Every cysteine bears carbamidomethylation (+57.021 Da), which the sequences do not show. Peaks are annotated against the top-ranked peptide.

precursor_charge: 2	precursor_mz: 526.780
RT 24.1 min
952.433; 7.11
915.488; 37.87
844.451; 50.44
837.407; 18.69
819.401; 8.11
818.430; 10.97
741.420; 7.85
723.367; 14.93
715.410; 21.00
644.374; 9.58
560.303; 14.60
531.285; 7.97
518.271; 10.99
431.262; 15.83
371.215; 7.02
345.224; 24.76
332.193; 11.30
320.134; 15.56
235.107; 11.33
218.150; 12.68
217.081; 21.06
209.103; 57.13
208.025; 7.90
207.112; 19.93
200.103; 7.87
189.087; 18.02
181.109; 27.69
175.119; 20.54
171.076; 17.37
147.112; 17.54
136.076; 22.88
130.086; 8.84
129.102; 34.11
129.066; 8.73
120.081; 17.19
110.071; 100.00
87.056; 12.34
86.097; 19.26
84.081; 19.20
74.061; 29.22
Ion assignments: y1 = 175.119, y3 = 345.224, y5 = 531.285, y6 = 644.374, y7 = 715.410, y8 = 844.451, y9 = 915.488, b2 = 209.103, b3-H2O = 320.134, a2 = 181.109, immonium L/I = 86.097, immonium H = 110.071
Top hit: HAEAIADAVR
Posterior probability: 99%
Close rivals: n/a
Modifications: none
Elemental formula: C44H73N15O15
Backbone bonds with an ion: 7 of 9
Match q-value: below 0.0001
Protein: Phosphoglucosamine mutase (glmM, A0A102KNI0)
Position in protein: 438-447

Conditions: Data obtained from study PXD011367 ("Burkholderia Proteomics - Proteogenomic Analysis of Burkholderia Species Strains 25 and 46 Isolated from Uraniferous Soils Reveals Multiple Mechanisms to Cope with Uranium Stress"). The biological source of the sample is Burkholderia sp. H5.7(2011). Sample conditions: strain: SRS-46; genome: SAMN08567954; material: cells; treatment: uranyl nitrate; dose: 1000 µM uranium; time: 1 day; medium: 4 M medium with 0.04% yeast extract. Proteolysis was carried out with trypsin. Instrument = Q Exactive.